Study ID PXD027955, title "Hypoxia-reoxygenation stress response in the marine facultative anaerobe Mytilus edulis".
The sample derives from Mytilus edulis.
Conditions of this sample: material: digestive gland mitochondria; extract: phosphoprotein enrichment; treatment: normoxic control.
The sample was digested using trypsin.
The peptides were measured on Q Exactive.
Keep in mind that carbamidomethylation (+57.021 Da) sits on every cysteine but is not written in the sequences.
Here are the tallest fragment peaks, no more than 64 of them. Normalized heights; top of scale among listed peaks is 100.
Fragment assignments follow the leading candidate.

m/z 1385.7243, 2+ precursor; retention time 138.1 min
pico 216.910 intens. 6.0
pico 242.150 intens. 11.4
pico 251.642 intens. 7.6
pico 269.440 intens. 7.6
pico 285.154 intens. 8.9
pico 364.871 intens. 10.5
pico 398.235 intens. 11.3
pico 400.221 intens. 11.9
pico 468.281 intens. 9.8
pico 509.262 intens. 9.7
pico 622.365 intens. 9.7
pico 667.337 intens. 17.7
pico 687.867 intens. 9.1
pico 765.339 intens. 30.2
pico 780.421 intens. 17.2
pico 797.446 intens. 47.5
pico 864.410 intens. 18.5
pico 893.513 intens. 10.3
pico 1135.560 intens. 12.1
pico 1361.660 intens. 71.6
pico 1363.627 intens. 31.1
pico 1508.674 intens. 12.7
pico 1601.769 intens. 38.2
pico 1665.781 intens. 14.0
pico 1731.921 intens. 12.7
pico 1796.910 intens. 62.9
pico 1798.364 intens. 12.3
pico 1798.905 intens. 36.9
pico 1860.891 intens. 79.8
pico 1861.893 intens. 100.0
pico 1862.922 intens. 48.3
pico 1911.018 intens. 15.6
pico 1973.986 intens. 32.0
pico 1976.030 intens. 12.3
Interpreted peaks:
m/z 765.34: y6
m/z 864.41: y7
m/z 1135.56: y10
m/z 1361.66: y12
m/z 1508.67: y13
m/z 1860.89: y17
m/z 1973.99: y18
m/z 400.22: b4
m/z 797.45: b8
m/z 1796.91: y17-64
m/z 667.34: b7-17
m/z 780.42: b8-17
m/z 893.51: b9-17
m/z 242.15: LQ internal
m/z 285.15: IGN internal
m/z 398.24: IGNI internal
m/z 1861.89: y17 M+1
Sequence: ASLQIGNILPVGVM(+15.99)PEGTIVCSLEEK
Probability: 90%
Elemental formula: C120H204N30O40S2
Theoretical neutral mass: 2769.4293 Da
Matched intensity: 66%
Backbone bonds with an ion: 8 of 25
Taxon: Mytilus edulis
Residues the ladder does not order: A1-Q4, I5-I8, P10-V13, P15-E16, G17-I19, C21-K26